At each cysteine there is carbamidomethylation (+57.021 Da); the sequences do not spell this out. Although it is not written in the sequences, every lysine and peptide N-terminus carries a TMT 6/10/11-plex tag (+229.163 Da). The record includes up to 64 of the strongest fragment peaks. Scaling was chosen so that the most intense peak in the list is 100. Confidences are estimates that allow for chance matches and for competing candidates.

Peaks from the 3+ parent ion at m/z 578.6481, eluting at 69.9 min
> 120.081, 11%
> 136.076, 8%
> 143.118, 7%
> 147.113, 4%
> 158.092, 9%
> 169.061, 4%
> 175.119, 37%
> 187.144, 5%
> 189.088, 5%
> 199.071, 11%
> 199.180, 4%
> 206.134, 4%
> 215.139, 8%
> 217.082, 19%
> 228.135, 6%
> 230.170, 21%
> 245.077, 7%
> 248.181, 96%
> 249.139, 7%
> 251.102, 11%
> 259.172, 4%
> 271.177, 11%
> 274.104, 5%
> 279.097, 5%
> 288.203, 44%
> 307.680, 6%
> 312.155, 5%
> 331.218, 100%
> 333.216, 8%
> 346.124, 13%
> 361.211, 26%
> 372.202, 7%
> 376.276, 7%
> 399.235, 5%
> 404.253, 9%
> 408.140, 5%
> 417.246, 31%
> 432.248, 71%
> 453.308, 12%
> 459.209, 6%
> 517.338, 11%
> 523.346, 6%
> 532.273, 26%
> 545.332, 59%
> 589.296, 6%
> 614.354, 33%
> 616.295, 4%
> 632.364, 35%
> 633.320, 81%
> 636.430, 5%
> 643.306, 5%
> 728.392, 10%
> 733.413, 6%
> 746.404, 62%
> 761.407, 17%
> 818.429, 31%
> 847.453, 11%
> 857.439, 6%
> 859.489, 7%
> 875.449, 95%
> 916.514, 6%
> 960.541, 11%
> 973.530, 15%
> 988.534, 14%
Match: MAISEGGLLTDEIR
Match confidence: almost certain, 99%
Lower-ranked matches: none in contention
Modified residues: only the fixed ones; Chemical formula: C71[13C]4H129N18[15N]O25S; Monoisotopic mass: 1732.9232 Da; Intensity explained: 73%; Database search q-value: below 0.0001; Observed mass: 1732.922 Da; Order not shown by the fragments: none
Matched peaks:
* 175.119 = y1
* 288.203 = y2
* 417.246 = y3
* 532.273 = y4
* 633.320 = y5
* 746.404 = y6
* 859.489 = y7
* 916.514 = y8
* 973.530 = y9
* 361.211 = b1
* 432.248 = b2
* 545.332 = b3
* 632.364 = b4
* 761.407 = b5
* 818.429 = b6
* 875.449 = b7
* 988.534 = b8
* 158.092 = y1-NH3
* 271.177 = y2-NH3
* 399.235 = y3-H2O
* 616.295 = y5-NH3
* 728.392 = y6-H2O
* 614.354 = b4-H2O
* 857.439 = b7-H2O
* 333.216 = a1
* 404.253 = a2
* 517.338 = a3
* 733.413 = a5
* 847.453 = a7
* 960.541 = a8
* 187.144 = internal LT-CO
* 189.088 = internal SE-CO
* 199.071 = internal SE-H2O
* 215.139 = internal LT
* 217.082 = internal SE
* 228.135 = internal GGL
* 245.077 = internal DE
* 274.104 = internal SEG
* 346.124 = internal TDE
* 459.209 = internal LTDE
* 230.170 = cleaved tag

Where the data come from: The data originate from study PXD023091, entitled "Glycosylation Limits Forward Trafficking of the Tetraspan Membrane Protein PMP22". This sample is of Homo sapiens origin. Conditions of this sample: strain: HEK293; material: cell lysate; treatment: anti-myc co-immunoprecipitation (PMP22 bait); extract: anti-myc immunoprecipitate; method: TMT 6-plex, MudPIT LC-MS/MS. Digestion protease: trypsin. Peptide fragmentation: HCD.